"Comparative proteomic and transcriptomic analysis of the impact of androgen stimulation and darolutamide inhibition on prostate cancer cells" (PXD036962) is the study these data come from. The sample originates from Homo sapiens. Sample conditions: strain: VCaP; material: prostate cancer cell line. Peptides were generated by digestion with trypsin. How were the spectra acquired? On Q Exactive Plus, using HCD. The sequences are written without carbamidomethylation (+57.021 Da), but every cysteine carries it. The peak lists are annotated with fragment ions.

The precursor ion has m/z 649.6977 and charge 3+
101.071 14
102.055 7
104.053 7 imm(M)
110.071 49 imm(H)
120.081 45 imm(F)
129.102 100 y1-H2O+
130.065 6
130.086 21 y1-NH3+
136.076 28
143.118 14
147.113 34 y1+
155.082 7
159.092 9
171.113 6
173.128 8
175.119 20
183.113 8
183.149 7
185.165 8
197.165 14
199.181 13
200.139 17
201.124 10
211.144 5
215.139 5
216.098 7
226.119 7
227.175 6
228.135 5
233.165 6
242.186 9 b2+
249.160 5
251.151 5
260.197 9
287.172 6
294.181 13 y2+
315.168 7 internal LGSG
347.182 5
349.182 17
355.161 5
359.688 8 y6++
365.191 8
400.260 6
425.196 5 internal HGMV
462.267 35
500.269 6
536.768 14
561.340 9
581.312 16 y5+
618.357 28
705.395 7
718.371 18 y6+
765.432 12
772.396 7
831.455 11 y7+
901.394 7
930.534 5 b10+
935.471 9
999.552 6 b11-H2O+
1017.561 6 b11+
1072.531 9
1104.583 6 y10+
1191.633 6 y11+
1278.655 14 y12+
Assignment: KILGSGISSSSVLHGMVFK, probability 0.99
Chemical formula: C87H147N23O25S
Bond coverage: 11 of 18
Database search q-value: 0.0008
Protein's organism: Homo sapiens
Measured neutral mass: 1946.071 Da
Cleavage: one end was not made by the enzyme